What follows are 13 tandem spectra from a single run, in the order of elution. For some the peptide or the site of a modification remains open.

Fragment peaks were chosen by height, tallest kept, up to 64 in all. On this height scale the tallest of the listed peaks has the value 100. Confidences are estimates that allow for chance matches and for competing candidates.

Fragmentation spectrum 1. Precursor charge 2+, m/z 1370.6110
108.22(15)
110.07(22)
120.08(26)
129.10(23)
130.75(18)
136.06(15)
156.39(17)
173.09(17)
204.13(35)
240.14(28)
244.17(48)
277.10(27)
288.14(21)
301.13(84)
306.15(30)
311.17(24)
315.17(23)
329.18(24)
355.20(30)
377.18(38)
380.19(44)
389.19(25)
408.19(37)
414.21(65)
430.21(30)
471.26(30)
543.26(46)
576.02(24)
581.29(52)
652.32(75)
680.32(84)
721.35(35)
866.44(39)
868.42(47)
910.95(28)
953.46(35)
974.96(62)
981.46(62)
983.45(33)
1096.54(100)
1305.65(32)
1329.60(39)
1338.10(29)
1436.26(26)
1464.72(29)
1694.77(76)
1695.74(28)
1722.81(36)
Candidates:
1. YHLEHPGFPLNSQGDDFGM(+15.99)TFEGK isolated at M+1: fairly high
Theoretical neutral mass: 2738.2071 Da
Matched intensity: 48%
Stretches of unproven order: Y1-H2, P6-F8, P9-N11, S12-M19, T20-E22, G23-K24
Identified fragments: 110.07 Imm-H | 120.08 Imm-F | 129.10 y1-H2O | 204.13 y2 | 301.13 b2 | 315.17 y3-H2O | 380.19 int. HLE | 414.21 b3 | 543.26 b4 | 581.29 y5 | 652.32 a5 | 680.32 b5 | 721.35 y7-CH4SO | 868.42 y8-CH4SO | 981.46 b8 | 983.45 y9-CH4SO | 1305.65 b11 | 1694.77 y16-CH4SO

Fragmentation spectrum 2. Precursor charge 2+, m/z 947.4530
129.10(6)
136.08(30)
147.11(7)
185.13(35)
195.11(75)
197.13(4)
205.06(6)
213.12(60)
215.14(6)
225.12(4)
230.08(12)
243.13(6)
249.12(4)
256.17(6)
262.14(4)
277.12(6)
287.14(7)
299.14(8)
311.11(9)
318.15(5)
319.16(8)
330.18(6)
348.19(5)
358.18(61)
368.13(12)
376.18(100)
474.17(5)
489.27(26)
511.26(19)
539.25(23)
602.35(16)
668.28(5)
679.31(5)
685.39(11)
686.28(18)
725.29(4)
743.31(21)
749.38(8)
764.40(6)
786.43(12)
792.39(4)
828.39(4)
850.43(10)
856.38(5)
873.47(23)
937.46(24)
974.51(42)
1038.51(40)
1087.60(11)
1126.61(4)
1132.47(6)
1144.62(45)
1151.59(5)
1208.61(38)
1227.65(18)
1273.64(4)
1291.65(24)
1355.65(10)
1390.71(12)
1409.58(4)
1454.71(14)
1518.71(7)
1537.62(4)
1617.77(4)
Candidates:
1. (+42.01)-VSYYMGLTSTM(+15.99)LLGGDK: low
Identified fragments: 129.10 y1-H2O | 136.08 Imm-Y | 147.11 y1 | 197.13 int. LT-H2O | 215.14 int. LT | 262.14 y2 | 319.16 y3 | 358.18 y4-H2O | 376.18 y4 | 489.27 y5 | 602.35 y6 | 668.28 b5-H2O | 685.39 y7-CH4SO | 686.28 b5 | 725.29 b6-H2O | 743.31 b6 | 749.38 y7 | 786.43 y8-CH4SO | 828.39 a7 | 850.43 y8 | 856.38 b7 | 873.47 y9-CH4SO | 937.46 y9 | 974.51 y10-CH4SO | 1038.51 y10 | 1087.60 y11-CH4SO | 1144.62 y12-CH4SO | 1151.59 y11 | 1208.61 y12 | 1454.71 b13-CH4SO | 1518.71 b13

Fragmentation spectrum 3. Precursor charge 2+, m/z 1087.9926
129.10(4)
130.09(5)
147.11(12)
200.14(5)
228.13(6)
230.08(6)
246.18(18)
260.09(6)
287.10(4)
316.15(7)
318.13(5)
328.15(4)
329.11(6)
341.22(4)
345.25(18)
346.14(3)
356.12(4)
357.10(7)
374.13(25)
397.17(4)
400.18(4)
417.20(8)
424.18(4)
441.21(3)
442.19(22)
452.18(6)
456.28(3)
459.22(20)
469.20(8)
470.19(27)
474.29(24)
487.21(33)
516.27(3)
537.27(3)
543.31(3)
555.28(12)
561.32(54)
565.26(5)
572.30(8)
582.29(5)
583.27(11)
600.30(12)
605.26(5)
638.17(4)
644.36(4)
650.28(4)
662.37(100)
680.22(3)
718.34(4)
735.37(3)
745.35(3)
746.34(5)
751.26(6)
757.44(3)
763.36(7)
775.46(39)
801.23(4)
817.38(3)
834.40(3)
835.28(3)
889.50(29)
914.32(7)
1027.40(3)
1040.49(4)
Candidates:
1. SGDNILYADDAC(+47.98)NITSEVVK: fairly high
Theoretical neutral mass: 2173.9685 Da
Matched intensity: 83%
Stretches of unproven order: S1-D3, D9-A11
Identified fragments: 129.10 y1-H2O | 130.09 y1-NH3 | 147.11 y1 | 200.14 int. NI-CO | 228.13 int. NI | 230.08 int. DN | 246.18 y2 | 260.09 b3 | 287.10 int. GDN | 316.15 int. SEV | 318.13 int. TSE | 341.22 int. NIL | 345.25 y3 | 346.14 a4 | 356.12 b4-H2O | 357.10 b4-NH3 | 374.13 b4 | 400.18 int. GDNI | 417.20 int. TSEV | 456.28 y4-H2O | 459.22 a5 | 469.20 b5-H2O | 470.19 b5-NH3 | 474.29 y4 | 487.21 b5 | 543.31 y5-H2O | 561.32 y5 | 572.30 a6 | 582.29 b6-H2O | 583.27 b6-NH3 | 600.30 b6 | 644.36 y6-H2O | 662.37 y6 | 735.37 a7 | 745.35 b7-H2O | 746.34 b7-NH3 | 757.44 y7-H2O | 763.36 b7 | 775.46 y7 | 817.38 b8-NH3 | 834.40 b8 | 889.50 y8 | 1040.49 y9

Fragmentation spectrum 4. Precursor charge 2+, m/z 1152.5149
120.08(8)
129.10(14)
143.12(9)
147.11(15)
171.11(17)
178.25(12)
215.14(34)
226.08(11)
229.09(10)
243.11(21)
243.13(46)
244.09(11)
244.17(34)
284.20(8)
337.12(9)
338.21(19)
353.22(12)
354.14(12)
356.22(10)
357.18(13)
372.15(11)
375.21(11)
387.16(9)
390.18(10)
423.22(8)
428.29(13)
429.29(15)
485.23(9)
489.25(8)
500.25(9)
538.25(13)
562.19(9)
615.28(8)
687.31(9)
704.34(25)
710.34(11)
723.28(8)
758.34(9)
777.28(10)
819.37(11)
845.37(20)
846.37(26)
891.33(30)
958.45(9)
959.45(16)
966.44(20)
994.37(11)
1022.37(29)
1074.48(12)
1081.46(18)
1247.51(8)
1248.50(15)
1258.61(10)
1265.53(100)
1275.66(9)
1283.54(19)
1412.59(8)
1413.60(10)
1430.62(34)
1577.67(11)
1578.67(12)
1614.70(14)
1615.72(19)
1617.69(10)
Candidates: no reliable match

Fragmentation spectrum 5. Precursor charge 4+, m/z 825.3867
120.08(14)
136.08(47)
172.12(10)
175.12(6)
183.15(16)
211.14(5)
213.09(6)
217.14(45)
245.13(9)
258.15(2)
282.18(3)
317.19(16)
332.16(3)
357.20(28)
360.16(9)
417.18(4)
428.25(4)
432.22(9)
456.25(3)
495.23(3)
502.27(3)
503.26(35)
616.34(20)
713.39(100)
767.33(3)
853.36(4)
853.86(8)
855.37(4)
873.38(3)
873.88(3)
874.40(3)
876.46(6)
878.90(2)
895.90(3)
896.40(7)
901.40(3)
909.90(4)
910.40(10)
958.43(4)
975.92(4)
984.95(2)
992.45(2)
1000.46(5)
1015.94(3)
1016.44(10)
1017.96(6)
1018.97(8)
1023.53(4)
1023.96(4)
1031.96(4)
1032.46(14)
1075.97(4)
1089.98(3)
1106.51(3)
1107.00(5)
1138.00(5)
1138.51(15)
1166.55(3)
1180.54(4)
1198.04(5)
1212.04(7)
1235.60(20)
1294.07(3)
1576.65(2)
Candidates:
1. MIN(+0.98)GIGLFC(+57.02)HEFSHTM(+15.99)GLPDFYPIADAAR isolated at M+1: fairly high
Theoretical neutral mass: 3296.5093 Da
Matched intensity: 72%
Stretches of unproven order: M1-I2, I5-L18, P19-D20
Identified fragments: 120.08 Imm-F | 136.08 Imm-Y | 175.12 y1 | 183.15 int. LP-CO | 211.14 int. LP | 213.09 int. PD | 217.14 a2 | 245.13 b2 | 282.18 int. PIA | 317.19 y3 | 332.16 a3 | 357.20 y7++ | 360.16 b3 | 417.18 b4 | 432.22 y4 | 503.26 y5 | 616.34 y6 | 713.39 y7 | 876.46 y8 | 1023.53 y9 | 1031.96 b18++ | 1032.46 b18++ 13C | 1138.00 b20++ | 1138.51 b20++ 13C | 1235.60 y11

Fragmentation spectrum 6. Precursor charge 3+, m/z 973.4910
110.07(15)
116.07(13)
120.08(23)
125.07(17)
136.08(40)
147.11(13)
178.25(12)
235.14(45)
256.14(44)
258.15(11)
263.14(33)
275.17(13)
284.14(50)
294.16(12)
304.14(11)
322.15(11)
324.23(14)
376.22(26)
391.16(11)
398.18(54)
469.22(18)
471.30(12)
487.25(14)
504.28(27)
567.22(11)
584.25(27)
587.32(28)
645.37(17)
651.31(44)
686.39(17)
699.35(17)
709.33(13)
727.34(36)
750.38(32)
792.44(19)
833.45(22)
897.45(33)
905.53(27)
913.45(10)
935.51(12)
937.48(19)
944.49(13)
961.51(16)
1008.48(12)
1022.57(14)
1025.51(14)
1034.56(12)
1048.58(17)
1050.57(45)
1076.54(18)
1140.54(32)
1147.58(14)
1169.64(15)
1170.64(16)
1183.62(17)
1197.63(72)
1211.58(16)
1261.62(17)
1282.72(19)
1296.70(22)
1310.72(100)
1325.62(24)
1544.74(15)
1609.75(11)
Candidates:
1. YVE(+14.02)PSHPILFLPWNADQFVM(+15.99)QTQK: fairly high
Theoretical neutral mass: 2917.4473 Da
Matched intensity: 85%
Stretches of unproven order: Y1-V2, E3-H6, P7-I8, P12-W13
Identified fragments: 110.07 Imm-H | 120.08 Imm-F | 136.08 Imm-Y | 147.11 y1 | 235.14 a2 | 256.14 int. PW-CO | 258.15 y2-NH3 | 263.14 b2 | 275.17 y2 | 284.14 int. PW | 304.14 int. PSH-H2O | 322.15 int. PSH | 324.23 int. PIL | 376.22 y3 | 391.16 int. DQF | 398.18 int. PWN | 469.22 int. PWNA | 471.30 int. PILF | 487.25 y4-NH3 | 504.28 y4 | 584.25 int. PWNAD | 587.32 y5-CH4SO | 645.37 int. PSHPIL | 651.31 y5 | 686.39 y6-CH4SO | 699.35 a6 | 709.33 b6-H2O | 727.34 b6 | 750.38 y6 | 833.45 y7-CH4SO | 897.45 y7 | 937.48 b8 | 961.51 y8-CH4SO | 1008.48 y8-NH3 | 1022.57 a9 | 1025.51 y8 | 1050.57 b9 | 1076.54 b18-NH3++ | 1140.54 y9 | 1147.58 y10-CH4SO | 1169.64 a10 | 1170.64 a10 13C | 1197.63 b10 | 1211.58 y10 | 1261.62 y11-CH4SO | 1282.72 a11 | 1310.72 b11 | 1325.62 y11 | 1544.74 y13-CH4SO

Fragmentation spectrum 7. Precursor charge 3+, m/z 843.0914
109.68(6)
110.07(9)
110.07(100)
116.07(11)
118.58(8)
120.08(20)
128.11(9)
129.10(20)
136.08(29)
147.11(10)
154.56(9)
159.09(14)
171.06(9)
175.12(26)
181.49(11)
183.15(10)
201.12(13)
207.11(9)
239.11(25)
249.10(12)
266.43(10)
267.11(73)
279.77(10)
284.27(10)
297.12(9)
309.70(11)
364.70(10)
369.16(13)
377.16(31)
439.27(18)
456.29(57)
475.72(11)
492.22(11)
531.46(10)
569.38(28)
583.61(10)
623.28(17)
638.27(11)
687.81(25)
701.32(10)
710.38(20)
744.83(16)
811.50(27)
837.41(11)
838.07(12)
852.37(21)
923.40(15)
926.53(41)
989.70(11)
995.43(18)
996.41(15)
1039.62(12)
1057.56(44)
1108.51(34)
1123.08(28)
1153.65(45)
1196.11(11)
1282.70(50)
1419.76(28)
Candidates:
1. HEQGWVDE(+14.02)LHENLDELIPAIR: fairly high
Theoretical neutral mass: 2526.2503 Da
Matched intensity: 63%
Protein: Urocanate hydratase (hutU, A0A2A6EE48)
Species: Prevotella intermedia
Stretches of unproven order: H1-E2, Q3-W5, V6-D7, P18-I20
Identified fragments: 110.07 Imm-H | 159.09 Imm-W | 175.12 y1 | 239.11 a2 | 249.10 b2-H2O | 267.11 b2 | 377.16 b3-H2O | 439.27 y4-NH3 | 456.29 y4 | 569.38 y5 | 623.28 b10++ | 638.27 b5 | 687.81 b11++ | 710.38 y12++ | 744.83 b12++ | 811.50 y7 | 852.37 b7 | 923.40 b15++ | 926.53 y8 | 995.43 b8 | 1039.62 y9 | 1108.51 b9 | 1153.65 y10 | 1282.70 y11 | 1419.76 y12

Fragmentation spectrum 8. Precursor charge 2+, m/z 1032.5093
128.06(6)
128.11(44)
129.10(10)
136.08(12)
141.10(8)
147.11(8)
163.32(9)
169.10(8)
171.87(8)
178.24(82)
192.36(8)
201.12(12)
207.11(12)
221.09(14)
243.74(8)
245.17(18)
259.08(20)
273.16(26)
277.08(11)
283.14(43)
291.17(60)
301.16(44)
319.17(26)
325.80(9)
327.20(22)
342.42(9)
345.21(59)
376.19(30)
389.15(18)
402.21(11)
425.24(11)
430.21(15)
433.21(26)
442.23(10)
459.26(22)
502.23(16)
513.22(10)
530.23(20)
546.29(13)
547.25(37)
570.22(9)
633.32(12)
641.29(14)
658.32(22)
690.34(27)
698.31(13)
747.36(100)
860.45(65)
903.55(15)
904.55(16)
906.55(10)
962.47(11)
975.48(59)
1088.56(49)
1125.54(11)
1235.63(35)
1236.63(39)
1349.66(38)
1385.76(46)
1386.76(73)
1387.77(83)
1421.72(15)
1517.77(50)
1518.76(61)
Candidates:
1. (+42.01)-LYGGNPANFLDIGGSSNPTK: medium
Identified fragments: 128.11 a1 | 129.10 y1-H2O | 136.08 Imm-Y | 141.10 int. PA-CO | 147.11 y1 | 169.10 int. PA | 221.09 int. YG | 283.14 int. NPA | 291.17 a2 | 301.16 b2-H2O | 319.17 b2 | 327.20 y3-H2O | 345.21 y3 | 376.19 b3 | 430.21 int. PANF | 433.21 b4 | 442.23 y4-NH3 | 459.26 y4 | 530.23 b5-NH3 | 546.29 y5 | 547.25 b5 | 633.32 y6 | 658.32 int. PANFLD | 690.34 y7 | 698.31 b7-NH3 | 747.36 y8 | 860.45 y9 | 975.48 y10 | 1088.56 y11 | 1235.63 y12 | 1236.63 y12 13C | 1349.66 y13 | 1517.77 y15 | 1518.76 y15 13C

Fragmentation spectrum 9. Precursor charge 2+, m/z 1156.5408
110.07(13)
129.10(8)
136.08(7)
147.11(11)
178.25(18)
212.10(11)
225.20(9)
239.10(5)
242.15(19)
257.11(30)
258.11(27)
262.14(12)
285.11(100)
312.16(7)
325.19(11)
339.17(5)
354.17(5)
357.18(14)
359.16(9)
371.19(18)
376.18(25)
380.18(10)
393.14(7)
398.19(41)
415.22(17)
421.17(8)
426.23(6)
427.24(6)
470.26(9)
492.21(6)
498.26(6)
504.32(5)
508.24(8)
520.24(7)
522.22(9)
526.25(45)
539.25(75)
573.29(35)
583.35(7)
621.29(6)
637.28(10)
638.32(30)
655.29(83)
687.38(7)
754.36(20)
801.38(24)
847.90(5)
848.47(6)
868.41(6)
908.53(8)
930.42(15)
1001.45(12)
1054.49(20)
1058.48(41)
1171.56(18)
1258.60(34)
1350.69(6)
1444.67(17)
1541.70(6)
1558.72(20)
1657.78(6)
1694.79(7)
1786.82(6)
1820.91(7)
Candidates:
1. (+26.02)-EELQEVNWSLGAEYVYNDK: fairly high
Theoretical neutral mass: 2311.0645 Da
Matched intensity: 81%
Stretches of unproven order: E1-E2
Identified fragments: 129.10 y1-H2O | 136.08 Imm-Y | 147.11 y1 | 242.15 int. LQ | 257.11 a2 | 258.11 int. QE | 262.14 y2 | 285.11 b2 | 339.17 int. QEV-H2O | 357.18 int. QEV | 359.16 y3-NH3 | 371.19 int. ELQ | 376.18 y3 | 380.18 b3-H2O | 393.14 int. YND | 398.19 b3 | 421.17 int. GAEY | 470.26 int. LQEV | 492.21 int. VYND | 498.26 a4 | 508.24 b4-H2O | 522.22 y4-NH3 | 526.25 b4 | 539.25 y4 | 621.29 y5-NH3 | 637.28 b5-H2O | 638.32 y5 | 655.29 b5 | 754.36 b6 | 801.38 y6 | 868.41 b7 | 930.42 y7 | 1001.45 y8 | 1054.49 b8 | 1058.48 y9 | 1171.56 y10 | 1258.60 y11 | 1444.67 y12 | 1541.70 y13-NH3 | 1558.72 y13 | 1657.78 y14 | 1786.82 y15

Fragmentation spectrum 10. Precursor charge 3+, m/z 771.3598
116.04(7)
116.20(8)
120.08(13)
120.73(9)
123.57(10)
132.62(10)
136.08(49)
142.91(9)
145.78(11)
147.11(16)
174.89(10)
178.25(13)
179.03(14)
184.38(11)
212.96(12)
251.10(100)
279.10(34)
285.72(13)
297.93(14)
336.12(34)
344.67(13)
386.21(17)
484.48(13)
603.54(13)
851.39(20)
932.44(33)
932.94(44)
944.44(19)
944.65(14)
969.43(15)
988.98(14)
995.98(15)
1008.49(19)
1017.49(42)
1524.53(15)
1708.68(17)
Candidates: unassigned

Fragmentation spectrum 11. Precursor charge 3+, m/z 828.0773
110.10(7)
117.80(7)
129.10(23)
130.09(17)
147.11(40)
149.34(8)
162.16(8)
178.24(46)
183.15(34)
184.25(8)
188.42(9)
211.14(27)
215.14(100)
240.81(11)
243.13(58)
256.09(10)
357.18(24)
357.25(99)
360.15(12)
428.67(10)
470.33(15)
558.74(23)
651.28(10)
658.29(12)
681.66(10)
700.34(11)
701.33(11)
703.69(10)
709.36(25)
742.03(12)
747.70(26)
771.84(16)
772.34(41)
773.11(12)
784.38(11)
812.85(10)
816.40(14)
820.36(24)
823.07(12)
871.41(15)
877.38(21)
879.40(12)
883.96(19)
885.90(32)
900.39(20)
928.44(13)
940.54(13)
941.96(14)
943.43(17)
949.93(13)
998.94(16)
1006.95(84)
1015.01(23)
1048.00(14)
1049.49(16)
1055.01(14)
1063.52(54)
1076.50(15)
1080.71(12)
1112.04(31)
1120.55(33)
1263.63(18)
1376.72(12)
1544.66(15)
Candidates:
1. LENPFDNYIIGLDEGAVNIPLK, carrying a calcium ion in place of two protons (+37.947 Da) at an undetermined site: very low
2. LENPFDNYILGLDEGAVNIPLK + a calcium ion in place of two protons (+37.947 Da) (site open): very low
Identified fragments (best match): 129.10 y1-H2O | 130.09 y1-NH3 | 147.11 y1 | 183.15 int. IP-CO | 211.14 int. IP | 215.14 a2 | 243.13 b2 | 357.18 b3 | 357.25 y3 | 360.15 int. PFD | 470.33 y4 | 709.36 y19+++ | 883.96 y16++ | 940.54 y9 | 1015.01 y18++ | 1055.01 y19-NH3++ | 1063.52 y19++ | 1076.50 y10-NH3 | 1112.04 y20-NH3++ | 1120.55 y20++ | 1263.63 y12 | 1376.72 y13

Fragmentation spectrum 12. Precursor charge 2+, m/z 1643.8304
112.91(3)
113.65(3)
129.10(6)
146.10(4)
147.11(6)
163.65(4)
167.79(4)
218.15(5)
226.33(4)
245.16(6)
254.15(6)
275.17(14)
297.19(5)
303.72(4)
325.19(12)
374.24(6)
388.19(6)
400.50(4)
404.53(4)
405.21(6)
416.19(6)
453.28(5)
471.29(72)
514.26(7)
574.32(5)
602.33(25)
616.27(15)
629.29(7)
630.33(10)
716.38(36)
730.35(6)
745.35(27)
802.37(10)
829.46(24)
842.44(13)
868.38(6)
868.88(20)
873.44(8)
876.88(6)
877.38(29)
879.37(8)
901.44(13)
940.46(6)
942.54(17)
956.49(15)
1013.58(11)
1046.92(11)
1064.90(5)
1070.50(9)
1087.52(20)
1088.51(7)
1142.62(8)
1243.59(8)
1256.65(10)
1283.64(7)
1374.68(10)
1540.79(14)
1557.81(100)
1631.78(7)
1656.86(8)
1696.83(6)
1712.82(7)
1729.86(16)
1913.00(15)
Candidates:
1. (+26.02)-VFDKNDGVTMQIGQAVPGFNEALLNMPVGAK: fairly high
Theoretical neutral mass: 3285.6526 Da
Matched intensity: 65%
Stretches of unproven order: V1-D3, K4-N5, T9-I12, G13-V16, P17-N20
Identified fragments: 129.10 y1-H2O | 147.11 y1 | 218.15 y2 | 245.16 a2 | 254.15 int. VPG | 275.17 y3 | 325.19 int. AVPG | 374.24 y4 | 388.19 b3 | 416.19 int. PGFN | 471.29 y5 | 602.33 y6 | 616.27 int. PGFNEA | 630.33 b5 | 716.38 y7 | 745.35 b6 | 802.37 b7 | 829.46 y8 | 873.44 a8 | 901.44 b8 | 942.54 y9 | 1013.58 y10 | 1142.62 y11 | 1374.68 b12 | 1540.79 y15-NH3 | 1557.81 y15 | 1712.82 b16-NH3 | 1729.86 b16 | 1913.00 y19

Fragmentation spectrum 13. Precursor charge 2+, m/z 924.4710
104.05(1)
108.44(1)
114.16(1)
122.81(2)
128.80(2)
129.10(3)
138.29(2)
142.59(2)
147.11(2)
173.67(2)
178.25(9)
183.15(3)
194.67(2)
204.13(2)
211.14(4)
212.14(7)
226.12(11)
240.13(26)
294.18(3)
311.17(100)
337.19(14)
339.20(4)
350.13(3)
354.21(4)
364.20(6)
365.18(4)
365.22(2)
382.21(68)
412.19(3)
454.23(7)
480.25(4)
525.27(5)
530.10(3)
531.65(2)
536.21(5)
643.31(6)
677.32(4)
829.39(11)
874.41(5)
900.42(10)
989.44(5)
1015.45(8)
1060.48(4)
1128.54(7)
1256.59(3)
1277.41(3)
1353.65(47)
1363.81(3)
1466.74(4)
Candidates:
1. (+26.02)-VNAALPQIDAWYDAFK: fairly high
Theoretical neutral mass: 1846.9254 Da
Matched intensity: 85%
Stretches of unproven order: V1-N2
Identified fragments: 129.10 y1-H2O | 147.11 y1 | 183.15 int. LP-CO | 211.14 int. LP | 212.14 a2 | 226.12 int. PQ | 240.13 b2 | 294.18 y2 | 311.17 b3 | 339.20 int. LPQ | 350.13 int. YDA | 354.21 a4 | 364.20 b4-H2O | 365.18 b4-NH3 | 365.22 y3 | 382.21 b4 | 454.23 int. PQID | 480.25 y4 | 525.27 int. PQIDA | 536.21 int. DAWY | 643.31 y5 | 677.32 y11++ | 829.39 y6 | 900.42 y7 | 1015.45 y8 | 1128.54 y9 | 1256.59 y10 | 1353.65 y11 | 1466.74 y12

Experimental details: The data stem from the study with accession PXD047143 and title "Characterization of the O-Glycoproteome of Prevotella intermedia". Derived from Prevotella intermedia ATCC 25611 = DSM 20706. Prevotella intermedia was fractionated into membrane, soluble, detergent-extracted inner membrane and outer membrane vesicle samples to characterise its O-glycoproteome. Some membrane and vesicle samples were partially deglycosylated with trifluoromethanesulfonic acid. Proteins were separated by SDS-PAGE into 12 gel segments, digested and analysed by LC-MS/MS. Sample details: strain: ATCC 25611. Digestion protease: trypsin. Data were collected on Orbitrap Fusion Lumos.